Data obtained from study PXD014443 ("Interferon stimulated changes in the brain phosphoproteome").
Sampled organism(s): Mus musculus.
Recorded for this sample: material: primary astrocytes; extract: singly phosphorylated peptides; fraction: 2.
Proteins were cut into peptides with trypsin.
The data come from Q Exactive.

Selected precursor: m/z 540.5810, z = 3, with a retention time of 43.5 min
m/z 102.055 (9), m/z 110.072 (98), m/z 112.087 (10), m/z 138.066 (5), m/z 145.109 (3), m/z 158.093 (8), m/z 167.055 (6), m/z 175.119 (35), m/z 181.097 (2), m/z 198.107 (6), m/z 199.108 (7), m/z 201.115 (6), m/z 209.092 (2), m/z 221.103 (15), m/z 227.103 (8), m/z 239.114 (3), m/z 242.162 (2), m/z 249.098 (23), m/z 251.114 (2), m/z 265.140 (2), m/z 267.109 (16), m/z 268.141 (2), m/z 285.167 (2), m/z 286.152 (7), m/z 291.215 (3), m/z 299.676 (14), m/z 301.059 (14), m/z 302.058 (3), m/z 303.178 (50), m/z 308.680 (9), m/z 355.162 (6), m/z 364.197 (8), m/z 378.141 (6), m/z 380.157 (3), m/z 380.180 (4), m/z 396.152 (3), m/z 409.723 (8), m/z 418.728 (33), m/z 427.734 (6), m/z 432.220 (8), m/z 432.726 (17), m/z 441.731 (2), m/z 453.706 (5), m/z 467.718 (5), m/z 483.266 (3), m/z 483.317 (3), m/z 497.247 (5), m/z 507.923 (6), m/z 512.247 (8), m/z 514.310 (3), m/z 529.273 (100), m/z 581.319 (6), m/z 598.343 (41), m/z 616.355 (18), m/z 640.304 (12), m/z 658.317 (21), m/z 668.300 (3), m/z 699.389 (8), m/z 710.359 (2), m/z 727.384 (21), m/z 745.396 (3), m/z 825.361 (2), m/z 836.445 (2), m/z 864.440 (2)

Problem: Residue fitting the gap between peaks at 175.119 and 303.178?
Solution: The match is glutamine (Q): gap 128.059, residue mass 128.059.

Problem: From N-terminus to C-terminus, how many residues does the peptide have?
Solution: It contains 11 residues.

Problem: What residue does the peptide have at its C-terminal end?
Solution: Arginine, R.

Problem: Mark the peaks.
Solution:
  175.119 y1 +R
  303.178 y2 +Q
  432.220 y3 +E
  529.273 y4 +P
  265.140 y4 2+
  658.317 y5 +E
  825.361 b5
  158.093 y1-NH3
  285.167 y2-H2O
  286.152 y2-NH3
  512.247 y4-NH3
  640.304 y5-H2O
  453.706 y7-H2O 2+
  483.317 b3-H3PO4
  242.162 b3-H3PO4 2+
  598.343 b4-H3PO4
  299.676 b4-H3PO4 2+
  727.384 b5-H3PO4
  364.197 b5-H3PO4 2+
  864.440 b6-H3PO4
  432.726 b6-H3PO4 2+
  497.247 b7-H3PO4 2+
  507.923 parent-H3PO4 3+
  199.108 int. EP-CO
  209.092 int. EP-H2O
  227.103 int. EP
  239.114 int. EH-CO
  249.098 int. EH-H2O
  267.109 int. EH
  355.162 int. PEQ
  378.141 int. EHE-H2O
  396.152 int. EHE
  102.055 Imm-E
  110.072 Imm-H
  112.087 Imm-R-NH3
  145.109 intact tag

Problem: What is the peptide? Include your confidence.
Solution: [iTRAQ4plex]-RLS[Phospho]DEHEPEQR
Assignment confidence: 0.99